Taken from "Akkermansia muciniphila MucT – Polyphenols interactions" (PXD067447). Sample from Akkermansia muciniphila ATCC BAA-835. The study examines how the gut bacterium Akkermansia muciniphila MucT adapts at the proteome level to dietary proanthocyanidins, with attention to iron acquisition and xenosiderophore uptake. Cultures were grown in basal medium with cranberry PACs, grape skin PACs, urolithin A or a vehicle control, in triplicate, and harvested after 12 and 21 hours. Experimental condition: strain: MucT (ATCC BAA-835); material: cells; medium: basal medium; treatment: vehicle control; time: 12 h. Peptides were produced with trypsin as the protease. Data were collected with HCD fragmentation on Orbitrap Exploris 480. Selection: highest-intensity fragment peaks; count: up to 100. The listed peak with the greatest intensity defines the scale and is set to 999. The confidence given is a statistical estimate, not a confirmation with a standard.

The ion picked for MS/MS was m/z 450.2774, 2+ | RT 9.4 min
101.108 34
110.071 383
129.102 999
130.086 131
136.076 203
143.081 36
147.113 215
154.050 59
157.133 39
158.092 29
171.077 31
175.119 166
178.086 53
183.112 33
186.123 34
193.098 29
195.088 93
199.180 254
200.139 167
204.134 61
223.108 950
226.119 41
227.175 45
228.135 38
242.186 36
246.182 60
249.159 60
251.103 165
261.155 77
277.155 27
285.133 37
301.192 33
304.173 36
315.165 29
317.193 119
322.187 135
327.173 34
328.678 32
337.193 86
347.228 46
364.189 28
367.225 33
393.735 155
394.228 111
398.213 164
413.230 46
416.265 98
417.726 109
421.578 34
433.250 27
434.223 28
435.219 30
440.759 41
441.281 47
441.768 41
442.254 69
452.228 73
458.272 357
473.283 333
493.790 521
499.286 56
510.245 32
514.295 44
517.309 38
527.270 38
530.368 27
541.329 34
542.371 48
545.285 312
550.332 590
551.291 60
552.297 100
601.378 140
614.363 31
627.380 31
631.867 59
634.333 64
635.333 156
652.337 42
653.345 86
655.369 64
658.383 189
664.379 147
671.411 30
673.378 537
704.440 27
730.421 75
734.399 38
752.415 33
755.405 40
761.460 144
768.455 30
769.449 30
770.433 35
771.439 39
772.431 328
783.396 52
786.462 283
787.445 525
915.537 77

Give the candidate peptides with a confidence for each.
ILKFHGGK, high, 99%

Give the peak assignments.
147.113,y1
204.134,y2
261.155,y3
398.213,y4
545.285,y5
673.378,y6
337.193,y6^2
786.462,y7
393.735,y7^2
227.175,b2
129.102,y1-18
130.086,y1-17
186.123,y2-18
328.678,y6-17^2
199.180,a2
441.768,precursor-17^2
413.230,int KFH
101.108,imm. K
110.071,imm. H
Likely also present: SYLAKGEKGVAAR, 3+, precursor 450.59. Ions: y1 175.119, b2 251.103, y3 317.193, b3 364.189, y4 416.265, y5 473.283, y6 601.378, y7 730.421, y8 787.445, y9 915.537